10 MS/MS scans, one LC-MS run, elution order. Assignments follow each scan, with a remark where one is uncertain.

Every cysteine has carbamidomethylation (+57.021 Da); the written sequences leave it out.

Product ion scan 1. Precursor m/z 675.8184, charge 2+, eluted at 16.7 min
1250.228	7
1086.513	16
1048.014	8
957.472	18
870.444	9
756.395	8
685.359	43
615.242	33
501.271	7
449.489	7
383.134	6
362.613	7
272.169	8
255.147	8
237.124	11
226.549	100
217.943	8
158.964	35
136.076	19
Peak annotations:
  272.169 y2 +PR
  501.271 y5 +ASA
  685.359 y7 +PS
  756.395 y8 +A
  870.444 y9 +N
  957.472 y10 +S
  1086.513 y11 +E
  255.147 y2-NH3
  237.124 a2
  136.076 imm(Y)
Call: YTESNAPSASAPR, confident, 99%

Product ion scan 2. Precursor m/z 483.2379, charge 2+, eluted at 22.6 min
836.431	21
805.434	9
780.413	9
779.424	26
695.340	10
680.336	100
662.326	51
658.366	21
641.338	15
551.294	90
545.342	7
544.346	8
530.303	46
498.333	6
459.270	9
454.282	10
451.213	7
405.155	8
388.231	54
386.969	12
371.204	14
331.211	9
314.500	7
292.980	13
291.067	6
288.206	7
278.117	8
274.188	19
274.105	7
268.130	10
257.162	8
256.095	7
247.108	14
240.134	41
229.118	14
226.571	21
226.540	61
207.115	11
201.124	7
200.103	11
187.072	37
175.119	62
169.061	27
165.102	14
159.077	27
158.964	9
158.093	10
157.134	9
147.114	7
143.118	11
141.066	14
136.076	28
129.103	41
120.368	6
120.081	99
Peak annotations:
  175.119 y1 +R
  274.188 y2 +V
  388.231 y3 +N
  551.294 y4 +Y
  680.336 y5 +E
  836.431 y7 +GV
  187.072 b2 +EG
  158.093 y1-NH3
  257.162 y2-NH3
  371.204 y3-NH3
  662.326 y5-H2O
  169.061 b2-H2O
  268.130 b3-H2O
  159.077 a2
  201.124 internal VE-CO
  229.118 internal VE
  136.076 imm(Y)
Call: EGVEYNVR, confident, 99%
Probably mixed in: TGFQAQVGR [z=2] - y3 331.211, y4 459.270, y5 530.303, y6 658.366, y7 805.434

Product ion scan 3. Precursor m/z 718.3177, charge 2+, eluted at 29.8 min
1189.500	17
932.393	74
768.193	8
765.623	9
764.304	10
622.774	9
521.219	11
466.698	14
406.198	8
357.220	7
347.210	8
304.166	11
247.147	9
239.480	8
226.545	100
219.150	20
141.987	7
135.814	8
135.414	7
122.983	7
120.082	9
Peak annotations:
  521.219 y4
  764.304 y7 +GAD
  932.393 y9 +PA
  466.698 y9 2+
  1189.500 y12 +GAE
  247.147 b2 +VF
  304.166 b3 +G
  219.150 a2
  120.082 imm(F)
Call: VFGAEPAGADDCAR, probable, 90%

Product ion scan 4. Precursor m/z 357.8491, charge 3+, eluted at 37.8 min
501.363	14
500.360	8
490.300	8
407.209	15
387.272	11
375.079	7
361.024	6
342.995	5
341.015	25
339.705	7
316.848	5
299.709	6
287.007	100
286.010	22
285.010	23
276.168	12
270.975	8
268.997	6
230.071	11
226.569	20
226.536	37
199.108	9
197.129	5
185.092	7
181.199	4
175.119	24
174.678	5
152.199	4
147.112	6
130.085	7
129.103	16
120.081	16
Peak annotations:
  175.119 y1 +R
  276.168 y2 +T
  407.209 y3 +M
  120.081 imm(F)
Call: KM[+15.9949]FEIMTR, possible, 60% or KMFEIM[+15.9949]TR, unlikely, 30%
Localization is not certain.

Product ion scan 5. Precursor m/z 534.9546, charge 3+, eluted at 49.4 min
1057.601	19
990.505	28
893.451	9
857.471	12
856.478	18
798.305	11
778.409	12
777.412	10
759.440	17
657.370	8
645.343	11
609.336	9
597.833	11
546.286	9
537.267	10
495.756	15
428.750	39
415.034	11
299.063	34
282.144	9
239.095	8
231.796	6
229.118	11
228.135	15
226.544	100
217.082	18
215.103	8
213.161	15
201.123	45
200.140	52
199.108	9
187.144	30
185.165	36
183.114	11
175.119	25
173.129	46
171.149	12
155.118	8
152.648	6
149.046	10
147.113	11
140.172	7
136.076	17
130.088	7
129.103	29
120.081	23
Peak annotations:
  175.119 y1 +R
  893.451 y7
  990.505 y8 +P
  495.756 y8 2+
  546.286 y9 2+ +T
  201.123 b2 +TV
  857.471 b8
  657.370 b12 2+
  537.267 y9-H2O 2+
  183.114 b2-H2O
  173.129 a2
  120.081 imm(F)
Call: TVLPTTPFDNKVDR, confident, 99%

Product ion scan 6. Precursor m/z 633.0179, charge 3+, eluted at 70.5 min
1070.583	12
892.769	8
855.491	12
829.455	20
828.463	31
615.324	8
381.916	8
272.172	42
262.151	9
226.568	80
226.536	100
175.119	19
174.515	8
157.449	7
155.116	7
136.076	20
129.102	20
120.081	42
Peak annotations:
  175.119 y1 +R
  262.151 y2 +S
  828.463 y7
  855.491 b8
Call: KSIINLGEVDPVQELSR, probable, 90%

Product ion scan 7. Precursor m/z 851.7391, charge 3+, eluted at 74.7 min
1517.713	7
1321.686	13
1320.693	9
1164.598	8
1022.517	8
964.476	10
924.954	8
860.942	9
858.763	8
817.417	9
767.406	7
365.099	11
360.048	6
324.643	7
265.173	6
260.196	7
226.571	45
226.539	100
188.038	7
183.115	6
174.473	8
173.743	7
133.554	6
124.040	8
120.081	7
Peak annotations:
  260.196 y2 +IK
  817.417 y7
  964.476 y8 +F
  1164.598 y10 +SI
  1320.693 y12 +GV
  767.406 y14 2+ +NV
  924.954 y17 2+ +EAD
  365.099 b3 +GM[+15.9949]C
  120.081 imm(F)
  1321.686 y12 13C
Call: GM[+15.9949]CLNLEADNVGVSIFGNDRDIK, probable, 90%

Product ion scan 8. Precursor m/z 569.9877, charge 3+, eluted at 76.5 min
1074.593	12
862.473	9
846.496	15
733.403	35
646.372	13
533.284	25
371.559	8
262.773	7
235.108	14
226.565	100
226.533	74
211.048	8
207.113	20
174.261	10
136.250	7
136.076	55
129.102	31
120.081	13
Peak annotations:
  533.284 y4
  646.372 y5 +I
  733.403 y6 +S
  846.496 y7 +L
  1074.593 y9 +EV
  235.108 b2 +YA
  862.473 b8
  207.113 a2
  136.076 imm(Y)
Call: YALTGKEVLSIVMQR, probable, 90%

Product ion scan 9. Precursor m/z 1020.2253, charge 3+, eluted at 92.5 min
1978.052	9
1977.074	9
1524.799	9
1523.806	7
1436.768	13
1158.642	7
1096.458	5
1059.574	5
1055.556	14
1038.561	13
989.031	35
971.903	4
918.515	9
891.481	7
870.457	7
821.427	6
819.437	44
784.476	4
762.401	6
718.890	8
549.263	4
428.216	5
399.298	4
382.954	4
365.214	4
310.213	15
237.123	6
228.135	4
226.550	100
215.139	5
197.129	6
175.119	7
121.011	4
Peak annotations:
  175.119 y1 +R
  819.437 y7
  1055.556 y9 +HV
  1436.768 y13
  718.890 y13 2+
  1523.806 y14 +S
  762.401 y14 2+
  1977.074 y19
  989.031 y19 2+
  1038.561 y20 2+ +V
  215.139 b2 +LT
  870.457 b8
  197.129 b2-H2O
  310.213 b3-H2O
  228.135 internal NI
  428.216 internal AENI
  1524.799 y14 13C
Call: LTIVEAENIVPVGSISPNAVHVPGIYVDR, probable, 90%

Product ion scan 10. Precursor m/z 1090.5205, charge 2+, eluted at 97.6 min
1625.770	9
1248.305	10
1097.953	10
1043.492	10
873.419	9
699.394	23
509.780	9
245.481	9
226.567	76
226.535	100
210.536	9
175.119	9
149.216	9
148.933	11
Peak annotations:
  175.119 y1 +R
  699.394 y5
Call: TTAELDM[+15.9949]SWTDTLPWLQR, possible, 60% or something else, possible, 40%

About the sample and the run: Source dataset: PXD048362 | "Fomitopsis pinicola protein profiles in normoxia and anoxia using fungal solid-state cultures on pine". The origin of the sample is Fomitopsis pinicola. Shotgun proteomics compared the brown-rot fungus Fomitopsis pinicola grown in solid-state culture on pine wood under normoxia (air) and anoxia (nitrogen). The aim was to characterise the molecular changes, including wood-degrading enzymes, induced by each atmosphere. Digestion protease: trypsin. Run on Orbitrap Exploris 480.